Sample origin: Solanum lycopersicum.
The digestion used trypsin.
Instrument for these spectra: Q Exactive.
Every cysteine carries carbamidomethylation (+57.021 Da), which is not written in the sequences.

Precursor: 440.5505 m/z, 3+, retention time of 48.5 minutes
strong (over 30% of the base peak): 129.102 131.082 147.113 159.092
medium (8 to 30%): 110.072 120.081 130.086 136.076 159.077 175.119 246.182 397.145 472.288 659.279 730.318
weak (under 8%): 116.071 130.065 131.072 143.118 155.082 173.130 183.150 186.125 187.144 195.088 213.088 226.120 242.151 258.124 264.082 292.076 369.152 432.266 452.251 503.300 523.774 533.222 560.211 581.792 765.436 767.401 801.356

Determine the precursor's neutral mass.
1318.630 Da [(m/z − 1.00728) × 3].

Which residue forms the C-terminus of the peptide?
The residue is lysine (K).

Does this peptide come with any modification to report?
Nope.

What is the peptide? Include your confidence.
SADSGHYVAWVK, 0.99

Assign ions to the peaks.
110.072	imm. H
129.102	y1-H2O
130.086	y1-NH3
131.082	a2
136.076	imm. Y
147.113	y1
159.077	b2
159.092	imm. W
195.088	GH internal
246.182	y2
258.124	AW internal
397.145	DSGH internal
432.266	y3
503.300	y4
523.774	y9^2
765.436	y6

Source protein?
Ubiquitin carboxyl-terminal hydrolase (LOC101251658, A0A3Q7JA27), residues 426 to 437.